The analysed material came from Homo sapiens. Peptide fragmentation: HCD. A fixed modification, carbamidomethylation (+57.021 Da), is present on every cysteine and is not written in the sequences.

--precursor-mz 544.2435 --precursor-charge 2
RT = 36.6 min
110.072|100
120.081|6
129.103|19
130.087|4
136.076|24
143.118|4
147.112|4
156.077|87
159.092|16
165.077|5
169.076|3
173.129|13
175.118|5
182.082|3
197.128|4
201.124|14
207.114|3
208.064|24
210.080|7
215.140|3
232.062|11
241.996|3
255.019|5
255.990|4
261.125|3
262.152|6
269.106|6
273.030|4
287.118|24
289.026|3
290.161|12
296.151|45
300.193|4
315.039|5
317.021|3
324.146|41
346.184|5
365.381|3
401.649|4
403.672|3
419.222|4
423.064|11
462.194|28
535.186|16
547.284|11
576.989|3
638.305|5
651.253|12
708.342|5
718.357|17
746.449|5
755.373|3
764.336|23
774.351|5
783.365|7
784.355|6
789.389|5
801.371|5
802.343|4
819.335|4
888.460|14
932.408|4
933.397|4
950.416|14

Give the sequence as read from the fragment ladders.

Precursor m/z 544.2435 at 2+ works out to 1086.472 Da neutral mass.

The y ladder begins at 19.018 (water plus a proton) and is read from the C-terminus:
y1 156.077: +137.059 = H
y2 287.118: +131.041 = M
y? 651.253: +364.135 = an unassigned stretch
y? 764.336: +113.083 = L/I
y? 950.416: +186.080 = W
Last y ion to MH+: 137.06 = H

b ladder, read from the N-terminal end, beginning with a proton (1.007):
b2 324.146: +323.139 = a gap, perhaps H + W
b? 638.305: +314.159 = a gap, perhaps K + W
b? 801.371: +163.066 = Y
b? 932.408: +131.037 = M
How far from the last b ion to MH+ minus water? 137.06 = H

Across the two ladders, b 638.305 to the complement of y 651.253: 201.07 = a gap, perhaps N + S

That gives HWL[201.07 Da]YMH; these steps do not settle the rest. L is written for L/I.

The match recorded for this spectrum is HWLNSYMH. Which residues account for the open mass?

The gap of 201.07 is NS, calculated 201.075.
The whole peptide comes to 1086.471 Da, against 1086.472 measured.

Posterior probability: 0.99
Assigned peaks: 110.072 (H immonium) | 136.076 (Y immonium) | 156.077 (y1) | 159.092 (W immonium) | 269.106 (y4^2+) | 287.118 (y2) | 296.151 (a2) | 324.146 (b2) | 419.222 (b3-H2O) | 638.305 (b5) | 651.253 (y5) | 764.336 (y6) | 783.365 (b6-H2O) | 784.355 (b6-NH3) | 801.371 (b6) | 932.408 (b7) | 933.397 (y7-NH3) | 950.416 (y7)